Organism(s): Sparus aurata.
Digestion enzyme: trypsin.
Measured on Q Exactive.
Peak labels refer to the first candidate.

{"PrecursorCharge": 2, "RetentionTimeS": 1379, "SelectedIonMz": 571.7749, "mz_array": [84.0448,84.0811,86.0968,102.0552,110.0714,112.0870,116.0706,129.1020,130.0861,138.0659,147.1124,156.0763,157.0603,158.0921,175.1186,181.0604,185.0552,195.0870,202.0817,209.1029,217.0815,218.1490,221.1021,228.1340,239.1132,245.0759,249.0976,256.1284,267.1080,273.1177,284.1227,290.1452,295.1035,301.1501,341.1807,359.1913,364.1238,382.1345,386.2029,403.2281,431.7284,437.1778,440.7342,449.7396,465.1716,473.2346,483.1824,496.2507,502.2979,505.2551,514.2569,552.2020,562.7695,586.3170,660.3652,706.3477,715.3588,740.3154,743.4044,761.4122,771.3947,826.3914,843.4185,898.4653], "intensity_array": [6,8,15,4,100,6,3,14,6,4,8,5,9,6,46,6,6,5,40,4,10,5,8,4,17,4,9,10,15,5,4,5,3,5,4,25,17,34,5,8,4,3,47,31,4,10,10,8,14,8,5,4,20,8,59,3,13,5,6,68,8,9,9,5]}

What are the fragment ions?
84.0448  imm E-H2O
86.0968  imm L/I
102.0552  imm E
110.0714  imm H
112.0870  imm R-NH3
158.0921  y1-NH3
175.1186  y1
217.0815  a2
221.1021  internal HT-H2O
239.1132  internal HT
245.0759  b2
249.0976  internal EH-H2O
267.1080  internal EH
273.1177  y2-NH3
290.1452  y2
359.1913  internal TSAV
364.1238  b3-H2O
382.1345  b3
386.2029  y3-NH3
403.2281  y3
440.7342  y8-H2O^2
449.7396  y8^2
465.1716  b4-H2O
483.1824  b4
502.2979  y4
505.2551  y9-H2O^2
514.2569  y9^2
552.2020  b5-H2O
562.7695  parent-H2O^2
660.3652  y6
740.3154  b7
743.4044  y7-H2O
761.4122  y7
898.4653  y8

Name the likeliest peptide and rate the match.
1. DEHTSAVLDR - 99%

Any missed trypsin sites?
No.

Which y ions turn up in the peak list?
y1, y2, y3, y4, y6, y7, y8 and y9.

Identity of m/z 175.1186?
That peak, m/z 175.1186, is y1: the last residue (R), charge 1+.

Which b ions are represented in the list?
b2, b3, b4 and b7.